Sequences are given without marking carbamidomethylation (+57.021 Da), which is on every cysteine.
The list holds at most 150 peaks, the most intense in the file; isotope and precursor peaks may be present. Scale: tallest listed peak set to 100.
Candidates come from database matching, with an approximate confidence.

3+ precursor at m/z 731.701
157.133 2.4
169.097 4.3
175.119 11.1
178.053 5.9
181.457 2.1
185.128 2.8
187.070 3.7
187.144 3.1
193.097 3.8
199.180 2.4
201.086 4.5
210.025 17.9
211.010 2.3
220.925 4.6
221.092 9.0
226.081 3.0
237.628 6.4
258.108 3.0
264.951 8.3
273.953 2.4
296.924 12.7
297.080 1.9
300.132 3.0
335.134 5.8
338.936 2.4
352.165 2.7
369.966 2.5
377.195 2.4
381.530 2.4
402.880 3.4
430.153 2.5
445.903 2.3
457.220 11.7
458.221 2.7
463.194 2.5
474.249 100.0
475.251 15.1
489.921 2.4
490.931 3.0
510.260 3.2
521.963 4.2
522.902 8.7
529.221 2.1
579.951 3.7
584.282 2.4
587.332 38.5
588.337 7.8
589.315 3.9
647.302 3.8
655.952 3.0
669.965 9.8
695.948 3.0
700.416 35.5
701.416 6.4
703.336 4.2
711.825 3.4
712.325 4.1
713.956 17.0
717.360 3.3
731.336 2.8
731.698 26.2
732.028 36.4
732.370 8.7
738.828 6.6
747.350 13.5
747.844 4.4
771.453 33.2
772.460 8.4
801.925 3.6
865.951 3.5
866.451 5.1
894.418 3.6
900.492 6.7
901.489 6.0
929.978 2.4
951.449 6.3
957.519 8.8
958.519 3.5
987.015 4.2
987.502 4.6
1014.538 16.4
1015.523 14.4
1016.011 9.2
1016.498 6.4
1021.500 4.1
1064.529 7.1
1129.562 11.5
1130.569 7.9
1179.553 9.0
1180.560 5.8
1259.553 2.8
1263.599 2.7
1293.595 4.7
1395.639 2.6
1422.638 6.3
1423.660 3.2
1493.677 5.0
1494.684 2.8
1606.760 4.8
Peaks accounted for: 474.25: y4, 587.33: y5, 732.03: precursor(3+) iso1, 700.42: y6, 771.45: y7, 731.70: precursor(3+), 1014.54: y10, 475.25: y4 iso1, 1015.52: y19(2+), 747.35: b6, 457.22: y4-NH3, 1129.56: y11, 175.12: y1, 221.09: b2, 1179.55: b10, 957.52: y9, 772.46: y7 iso1, 1130.57: y11 iso1, 588.34: y5 iso1, 1064.53: b9, 900.49: y8, 738.83: b14-NH3(2+), 701.42: y6 iso1, 237.63: y4(2+), 1422.64: b13, 951.45: b8, 901.49: y8 iso1, 335.13: b3, 1180.56: b10 iso1, 866.45: y16(2+) iso1, 1493.68: b14, 1606.76: b15, 1293.60: b12, 201.09: int. EA, 169.10: int. PA, 712.33: b13(2+) iso1, 647.30: b12(2+), 193.10: a2, 187.07: int. GE, 801.93: y15(2+), 894.42: b7, 958.52: y9 iso1, 865.95: y16(2+), 711.83: b13(2+), 258.11: int. GEA, 300.13: int. GNQ, 1494.68: b14 iso1, 185.13: int. AL, 458.22: y4-NH3 iso1, 463.19: b4, 929.98: y17(2+), 157.13: int. AL-CO, 377.20: y3
Assignment: YGNQQRFGLDGGEALIPAMR
Match probability: 0.99
Elemental formula: C95H149N29O29S; Calculated mass: 2192.0797 Da; Cleavages seen: 18 of 19; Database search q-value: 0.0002; Stretches of unproven order: A18-M19

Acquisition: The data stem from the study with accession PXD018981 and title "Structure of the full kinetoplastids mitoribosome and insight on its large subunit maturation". Species in the dataset: Leishmania tarentolae and Trypanosoma cruzi cruzi. The digesting enzyme was trypsin. The peptides were measured on Q Exactive.